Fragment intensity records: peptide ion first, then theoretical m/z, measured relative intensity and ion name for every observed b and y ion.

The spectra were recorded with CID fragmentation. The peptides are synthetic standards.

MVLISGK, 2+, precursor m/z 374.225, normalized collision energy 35
147.113 = 300 (y1)
202.629 = 4600 (y4++)
204.134 = 400 (y2)
231.116 = 3601 (b2)
291.166 = 400 (y3)
344.200 = 600 (b3)
404.250 = 1100 (y4)
457.284 = 200 (b4)
517.334 = 10000 (y5)
544.316 = 1100 (b5)
616.403 = 1600 (y6)

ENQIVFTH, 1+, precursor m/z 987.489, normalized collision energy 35
372.151 = 1685 (b3)
404.193 = 10000 (y3)
485.235 = 4106 (b4)
503.261 = 7896 (y4)
584.304 = 4736 (b5)
616.345 = 2947 (y5)
731.372 = 6631 (b6)
744.404 = 1368 (y6)
832.420 = 8525 (b7)
858.447 = 4211 (y7)

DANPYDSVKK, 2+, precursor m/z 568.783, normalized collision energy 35
187.071 = 800 (b2)
275.208 = 200 (y2)
288.671 = 200 (y5++)
301.114 = 700 (b3)
374.276 = 100 (y3)
398.167 = 100 (b4)
418.729 = 1899 (y7++)
461.308 = 1700 (y4)
475.751 = 5698 (y8++)
511.269 = 4600 (y9++)
561.230 = 500 (b5)
576.335 = 200 (y5)
676.257 = 500 (b6)
739.398 = 600 (y6)
836.451 = 10000 (y7)
862.358 = 400 (b8)
950.494 = 700 (y8)

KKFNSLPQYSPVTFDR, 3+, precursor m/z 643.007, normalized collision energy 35
257.197 = 100 (b2)
359.716 = 400 (b6++)
367.695 = 2300 (y6++)
404.266 = 100 (b3)
408.242 = 200 (b7++)
411.211 = 900 (y7++)
437.214 = 600 (y3)
472.272 = 1500 (b8++)
492.743 = 200 (y8++)
518.309 = 200 (b4)
538.262 = 2100 (y4)
553.803 = 2200 (b9++)
556.772 = 200 (y9++)
597.319 = 5898 (b10++)
605.341 = 6499 (b5)
637.330 = 900 (y5)
661.841 = 900 (y11++)
695.380 = 900 (b12++)
705.357 = 200 (y12++)
718.425 = 4600 (b6)
734.383 = 10000 (y6)
745.904 = 400 (b13++)
815.477 = 100 (b7)
819.438 = 200 (b14++)
821.415 = 3899 (y7)
835.912 = 400 (y14++)
876.951 = 900 (b15++)
899.960 = 1100 (y15++)
943.536 = 700 (b8)
984.479 = 2600 (y8)
1106.599 = 600 (b9)
1112.537 = 300 (y9)
1193.631 = 800 (b10)
1209.590 = 600 (y10)

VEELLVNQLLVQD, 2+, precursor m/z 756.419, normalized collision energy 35
262.103 = 1000 (y2)
358.161 = 300 (b3)
361.172 = 800 (y3)
471.245 = 500 (b4)
474.256 = 800 (y4)
584.329 = 1801 (b5)
587.340 = 600 (y5)
683.397 = 10000 (b6)
715.398 = 900 (y6)
797.440 = 500 (b7)
829.441 = 9399 (y7)
925.499 = 700 (b8)
928.510 = 1801 (y8)
1038.583 = 1300 (b9)
1041.594 = 700 (y9)
1151.667 = 2300 (b10)
1154.678 = 300 (y10)
1250.735 = 3401 (b11)

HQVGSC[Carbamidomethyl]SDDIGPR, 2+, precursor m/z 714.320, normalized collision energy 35
266.125 = 1801 (b2)
272.172 = 200 (y2)
329.193 = 1500 (y3)
365.193 = 900 (b3)
442.277 = 6099 (y4)
460.201 = 200 (y8++)
509.247 = 300 (b5)
532.227 = 100 (y10++)
550.227 = 100 (b10++)
557.304 = 2200 (y5)
581.761 = 100 (y11++)
627.264 = 200 (b12++)
645.791 = 1400 (y12++)
669.277 = 600 (b6)
672.331 = 500 (y6)
756.309 = 100 (b7)
759.363 = 1000 (y7)
871.336 = 1500 (b8)
919.394 = 800 (y8)
986.363 = 5000 (b9)
1006.426 = 1100 (y9)
1063.447 = 5601 (y10)
1099.447 = 700 (b10)
1156.469 = 200 (b11)
1162.516 = 10000 (y11)
1290.574 = 700 (y12)

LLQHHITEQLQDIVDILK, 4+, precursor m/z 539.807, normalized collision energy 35
227.175 = 200 (b2)
244.658 = 100 (y4++)
260.197 = 200 (y2)
294.192 = 300 (y5++)
350.734 = 800 (y6++)
367.533 = 600 (b9+++)
371.722 = 100 (b6++)
373.281 = 200 (y3)
405.228 = 1801 (b10+++)
408.247 = 900 (y7++)
422.245 = 100 (b7++)
447.914 = 6802 (b11+++)
472.277 = 1500 (y8++)
486.767 = 5200 (b8++)
488.308 = 1899 (y4)
492.293 = 200 (b4)
523.951 = 2500 (b13+++)
528.819 = 700 (y9++)
550.796 = 5098 (b9++)
555.645 = 300 (y14+++)
556.974 = 400 (b14+++)
587.376 = 6699 (y5)
595.316 = 300 (b15+++)
607.338 = 4299 (b10++)
633.011 = 400 (b16+++)
644.018 = 200 (y16+++)
670.705 = 400 (b17+++)
671.367 = 2700 (b11++)
681.713 = 400 (y17+++)
700.460 = 1400 (y6)
707.893 = 100 (y12++)
728.881 = 10000 (b12++)
742.436 = 100 (b6)
785.423 = 1100 (b13++)
815.487 = 5898 (y7)
834.957 = 100 (b14++)
892.471 = 300 (b15++)
943.546 = 500 (y8)
949.013 = 200 (b16++)

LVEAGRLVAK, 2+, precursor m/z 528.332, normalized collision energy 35
213.160 = 2700 (b2)
218.150 = 1801 (y2)
293.705 = 200 (y5++)
313.685 = 200 (b6++)
317.218 = 400 (y3)
342.202 = 1100 (b3)
357.735 = 1300 (y7++)
370.227 = 200 (b7++)
413.239 = 2400 (b4)
419.761 = 400 (b8++)
422.256 = 8198 (y8++)
430.302 = 700 (y4)
455.279 = 200 (b9++)
470.261 = 100 (b5)
471.790 = 4700 (y9++)
586.404 = 500 (y5)
626.362 = 1200 (b6)
643.425 = 3000 (y6)
714.462 = 4399 (y7)
739.446 = 800 (b7)
838.515 = 4900 (b8)
843.505 = 10000 (y8)
909.552 = 4800 (b9)
942.573 = 500 (y9)

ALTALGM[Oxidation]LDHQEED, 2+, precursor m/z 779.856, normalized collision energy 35
357.213 = 1177 (b4)
470.297 = 1177 (b5)
520.189 = 1177 (y4)
527.319 = 588 (b6)
584.295 = 1177 (b11++)
601.753 = 588 (y10++)
637.272 = 588 (y11++)
648.816 = 9414 (b12++)
657.247 = 6470 (y5)
674.354 = 1765 (b7)
687.796 = 1765 (y12++)
713.338 = 10000 (b13++)
744.338 = 588 (y13++)
885.358 = 2942 (y7)
902.465 = 1177 (b9)
1039.524 = 1177 (b10)
1089.415 = 2354 (y9)
1167.583 = 1177 (b11)
1202.499 = 6470 (y10)
1296.625 = 2354 (b12)

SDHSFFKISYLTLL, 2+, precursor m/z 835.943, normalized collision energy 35
340.125 = 100 (b3)
346.234 = 200 (y3)
427.157 = 200 (b4)
459.318 = 200 (y4)
481.740 = 100 (b8++)
574.226 = 500 (b5)
606.788 = 200 (b10++)
622.381 = 300 (y5)
663.330 = 1300 (b11++)
709.413 = 300 (y6)
713.854 = 5400 (b12++)
721.294 = 1300 (b6)
734.914 = 1000 (y12++)
770.396 = 10000 (b13++)
792.427 = 400 (y13++)
822.497 = 100 (y7)
849.389 = 400 (b7)
950.592 = 500 (y8)
962.473 = 1300 (b8)
1049.505 = 800 (b9)
1097.661 = 600 (y9)
1212.568 = 500 (b10)
1244.729 = 300 (y10)
1325.652 = 1300 (b11)
1331.761 = 400 (y11)
1426.700 = 300 (b12)
1468.820 = 100 (y12)

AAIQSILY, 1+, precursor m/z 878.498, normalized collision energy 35
384.224 = 500 (b4)
408.249 = 100 (y3)
471.256 = 800 (b5)
495.281 = 500 (y4)
584.340 = 7202 (b6)
623.340 = 700 (y5)
697.424 = 10000 (b7)
736.424 = 400 (y6)

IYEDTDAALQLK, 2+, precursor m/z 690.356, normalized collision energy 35
260.197 = 800 (y2)
277.155 = 2500 (b2)
388.255 = 1600 (y3)
406.197 = 900 (b3)
501.340 = 3201 (y4)
521.224 = 900 (b4)
552.283 = 500 (y10++)
572.377 = 2200 (y5)
622.272 = 800 (b5)
633.814 = 1500 (y11++)
643.414 = 1600 (y6)
737.299 = 1000 (b6)
758.441 = 2500 (y7)
808.336 = 1100 (b7)
859.488 = 1700 (y8)
879.373 = 2000 (b8)
974.515 = 4900 (y9)
992.457 = 1899 (b9)
1103.558 = 10000 (y10)
1120.516 = 1899 (b10)
1233.600 = 1300 (b11)
1266.621 = 600 (y11)